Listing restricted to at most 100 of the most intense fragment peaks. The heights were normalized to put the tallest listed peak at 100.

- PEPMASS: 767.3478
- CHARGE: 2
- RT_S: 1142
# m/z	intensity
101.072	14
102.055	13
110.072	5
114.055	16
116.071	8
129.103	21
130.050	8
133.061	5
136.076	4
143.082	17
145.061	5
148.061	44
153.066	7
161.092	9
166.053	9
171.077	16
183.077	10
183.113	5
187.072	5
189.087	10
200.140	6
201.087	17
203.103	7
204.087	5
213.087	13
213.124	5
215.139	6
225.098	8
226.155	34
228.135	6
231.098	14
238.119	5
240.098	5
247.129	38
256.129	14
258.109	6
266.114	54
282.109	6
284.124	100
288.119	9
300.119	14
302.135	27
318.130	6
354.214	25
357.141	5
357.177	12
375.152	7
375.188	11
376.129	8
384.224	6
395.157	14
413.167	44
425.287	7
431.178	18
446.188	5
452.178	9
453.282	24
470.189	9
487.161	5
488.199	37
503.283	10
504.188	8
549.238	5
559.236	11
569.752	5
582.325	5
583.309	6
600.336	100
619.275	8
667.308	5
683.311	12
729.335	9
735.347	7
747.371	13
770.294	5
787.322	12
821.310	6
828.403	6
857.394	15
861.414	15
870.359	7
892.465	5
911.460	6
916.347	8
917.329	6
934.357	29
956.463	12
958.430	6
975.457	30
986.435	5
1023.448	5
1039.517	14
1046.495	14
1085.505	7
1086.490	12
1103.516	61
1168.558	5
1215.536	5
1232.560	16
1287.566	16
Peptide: [Acetyl]-ASTEGANNM[Oxidation]PKQVE - very strong
Formula: C61H100N18O26S | Mass error: +2.2 ppm | Bonds covered: 13 of 13 | Neutral mass: 1532.681 Da | Order not shown by the fragments: none
Marked peaks: 600.34 y5+; 284.12 b3-H2O+; 1103.52 y10+; 413.17 b4-H2O+; 148.06 y1+; 247.13 y2+; 488.20 b5+; 226.16 internal PK; 975.46 y8+; 934.36 b9+; 302.14 b3+; 354.21 internal PKQ; 453.28 internal PKQV; 431.18 b4+; 201.09 b2+; 1287.57 b12+; 1232.56 y11+; 171.08 internal ST-H2O; 114.06 b1+; 861.41 y7+; 231.10 internal TE; 1039.52 y10-CH4SO+; 300.12 internal STE-H2O; 101.07 immonium Q; 1046.50 y9+; 102.06 immonium E; 213.09 internal TE-H2O; 747.37 y6+; 787.32 b8+; 357.18 y3-H2O+; 1086.49 y10-NH3+; 375.19 y3+; 559.24 b6+; 183.08 b2-H2O+; 503.28 y4+; 189.09 internal ST; 161.09 internal ST-CO; 288.12 internal TEG; 470.19 b5-H2O+; 376.13 internal NNM[Oxidation]; 130.05 y1-H2O+; 916.35 b9-H2O+; 375.15 internal STEG; 1085.51 y10-H2O+; 870.36 b9-CH4SO+; 735.35 parent-CH4SO++; 203.10 internal TE-CO; 200.14 internal QV-CO; 911.46 y8-CH4SO+; 258.11 internal EGA; 958.43 y8-NH3+; 917.33 b9-NH3+; 228.14 internal QV; 583.31 y5-NH3+; 318.13 internal STE; 582.33 y5-H2O+; 1168.56 y11-CH4SO+; 240.10 internal EGA-H2O; 770.29 b8-NH3+; 667.31 y12++; 187.07 internal EG; 1215.54 y11-NH3+

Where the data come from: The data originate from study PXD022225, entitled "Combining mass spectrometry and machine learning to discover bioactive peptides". In terms of species, the sample is from Mus musculus. Peptidome map of seven metabolically active mouse tissues (liver, muscle, ileum, brain, pancreas, epididymal and subcutaneous fat) from four diabetes-research mouse groups: leptin receptor-deficient db/db versus db/+ on C57BL/KS, and C57BL/6J on low-fat versus high-fat diet, with 12 animals per group. The data were used to train a machine learning model that ranks candidate bioactive peptides, some of which were then tested for function. Recorded for this sample: material: brain; strain: C57BL/KS; genotype: Lepr db/+; health: lean control; time: age 15 weeks. No protease step here; the peptides were measured undigested. MS/MS fragmentation: HCD.